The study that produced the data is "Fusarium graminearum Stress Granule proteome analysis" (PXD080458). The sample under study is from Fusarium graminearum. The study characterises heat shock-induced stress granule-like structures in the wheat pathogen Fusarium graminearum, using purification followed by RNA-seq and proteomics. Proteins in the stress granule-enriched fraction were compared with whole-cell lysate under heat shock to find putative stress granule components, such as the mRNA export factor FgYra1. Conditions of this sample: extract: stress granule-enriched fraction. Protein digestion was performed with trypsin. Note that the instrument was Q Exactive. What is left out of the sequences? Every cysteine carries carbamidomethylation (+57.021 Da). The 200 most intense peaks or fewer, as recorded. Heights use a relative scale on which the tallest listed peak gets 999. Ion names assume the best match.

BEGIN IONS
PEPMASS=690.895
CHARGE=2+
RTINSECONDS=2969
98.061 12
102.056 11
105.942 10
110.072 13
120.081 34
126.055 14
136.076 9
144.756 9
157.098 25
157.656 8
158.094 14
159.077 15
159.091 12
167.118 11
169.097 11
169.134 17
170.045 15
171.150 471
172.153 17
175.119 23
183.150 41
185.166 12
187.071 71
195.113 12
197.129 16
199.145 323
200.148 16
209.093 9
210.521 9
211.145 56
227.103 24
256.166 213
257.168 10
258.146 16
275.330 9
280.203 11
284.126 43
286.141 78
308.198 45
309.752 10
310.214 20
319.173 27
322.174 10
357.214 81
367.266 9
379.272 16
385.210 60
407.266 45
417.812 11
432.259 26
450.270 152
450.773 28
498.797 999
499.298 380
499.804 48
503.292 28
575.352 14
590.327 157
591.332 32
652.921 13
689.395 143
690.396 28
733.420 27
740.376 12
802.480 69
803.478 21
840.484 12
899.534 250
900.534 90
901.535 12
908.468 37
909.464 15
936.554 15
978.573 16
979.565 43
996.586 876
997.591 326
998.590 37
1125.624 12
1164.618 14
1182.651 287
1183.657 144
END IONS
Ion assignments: 175.119 [y1]; 319.173 [y3]; 432.259 [y4]; 503.292 [y5]; 590.327 [y6]; 802.480 [y8]; 899.534 [y9]; 450.270 [y9 2+]; 996.586 [y10]; 498.797 [y10 2+]; 1125.624 [y11]; 1182.651 [y12]; 199.145 [b2]; 256.166 [b3]; 385.210 [b4]; 158.094 [y1-NH3]; 978.573 [y10-H2O]; 979.565 [y10-NH3]; 171.150 [a2]; 357.214 [a4]; 157.098 [VG internal]; 159.077 [SA internal]; 167.118 [PP-CO internal]; 183.150 [PL-CO internal]; 187.071 [GE internal]; 195.113 [PP internal]; 209.093 [EP-H2O internal]; 211.145 [PL internal]; 227.103 [EP internal]; 258.146 [VSA internal]; 284.126 [GEP internal]; 286.141 [VGE internal]; 308.198 [PPL internal]; 310.214 [PLV internal]; 407.266 [PPLV internal]; 102.056 [immonium E]; 172.153 [a2 13C]; 200.148 [b2 13C]; 257.168 [b3 13C]; 450.773 [y9 2+ 13C]; 499.298 [y10 2+ 13C]; 591.332 [y6 13C]; 803.478 [y8 13C]; 900.534 [y9 13C]; 901.535 [y9 13C2]; 997.591 [y10 13C]; 998.590 [y10 13C2]; 1183.657 [y12 13C]
Best hit: VVGEPPLVSAISGR
Probability correct: 99%
PTMs: none
Formula: C61H105N17O19
Intensity explained: 90%
Taxon: Gibberella zeae